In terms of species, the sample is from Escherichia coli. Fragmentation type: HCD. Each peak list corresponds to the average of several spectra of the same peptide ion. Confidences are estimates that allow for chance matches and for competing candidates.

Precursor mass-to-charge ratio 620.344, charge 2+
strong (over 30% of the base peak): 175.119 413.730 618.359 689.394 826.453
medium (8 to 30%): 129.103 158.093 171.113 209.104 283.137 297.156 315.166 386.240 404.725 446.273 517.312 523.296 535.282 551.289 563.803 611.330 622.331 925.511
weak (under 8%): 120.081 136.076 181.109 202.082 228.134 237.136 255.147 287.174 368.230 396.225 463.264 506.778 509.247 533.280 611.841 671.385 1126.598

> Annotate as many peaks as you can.
y1 +R 175.119, y4 +GTL 446.273, y5 +A 517.312, y6 +T 618.359, y7 +A 689.394, y8 +H 826.453, y8++ 413.730, y9 +V 925.511, y9++ 463.264, y10++ +S 506.778, y12 +GG 1126.598, y12++ 563.803, b2 +LG 171.113, b3 +G 228.134, b4 +S 315.166, b6 +VH 551.289, b7 +A 622.331, y1-NH3 158.093, y7-H2O 671.385, y8-H2O++ 404.725, b4-H2O 297.156, b5-H2O 396.225, a4 287.174, a6 523.296, HA-CO internal 181.109, GGS internal 202.082, HA internal 209.104, VH internal 237.136

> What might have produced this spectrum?
LGGSVHATAGTLR [99%]